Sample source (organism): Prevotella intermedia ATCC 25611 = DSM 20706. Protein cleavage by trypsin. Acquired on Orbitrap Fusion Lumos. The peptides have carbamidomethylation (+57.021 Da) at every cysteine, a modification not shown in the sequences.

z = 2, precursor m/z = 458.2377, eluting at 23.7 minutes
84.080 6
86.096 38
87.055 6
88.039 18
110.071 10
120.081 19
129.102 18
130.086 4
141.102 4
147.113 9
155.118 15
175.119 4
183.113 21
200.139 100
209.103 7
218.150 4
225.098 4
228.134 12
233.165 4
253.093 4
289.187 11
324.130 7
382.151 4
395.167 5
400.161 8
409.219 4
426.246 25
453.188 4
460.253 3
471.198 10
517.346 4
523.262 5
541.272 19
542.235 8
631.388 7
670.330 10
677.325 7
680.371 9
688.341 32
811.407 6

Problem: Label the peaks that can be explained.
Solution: 147.11 (y1 +K), 218.15 (y2 +A), 289.19 (y3 +A), 426.25 (y4 +H), 541.27 (y5 +D), 688.34 (y6 +F), 228.13 (b2 +NL), 129.10 (y1-H2O), 130.09 (y1-NH3), 409.22 (y4-NH3), 523.26 (y5-H2O), 670.33 (y6-H2O), 87.06 (a1), 200.14 (a2), 209.10 (int. HA), 225.10 (int. DH-CO), 253.09 (int. DH), 324.13 (int. DHA), 395.17 (int. DHAA), 400.16 (int. FDH), 471.20 (int. FDHA), 84.08 (immonium K-NH3), 86.10 (immonium L/I), 88.04 (immonium D), 110.07 (immonium H), 120.08 (immonium F)

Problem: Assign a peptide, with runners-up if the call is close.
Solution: NLFDHAAK (secure)

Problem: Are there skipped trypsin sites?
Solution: None.

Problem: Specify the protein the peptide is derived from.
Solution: Small ribosomal subunit protein uS4 (rpsD, A0A0H5BM77), residues 70 to 77.

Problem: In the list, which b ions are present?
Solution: b2.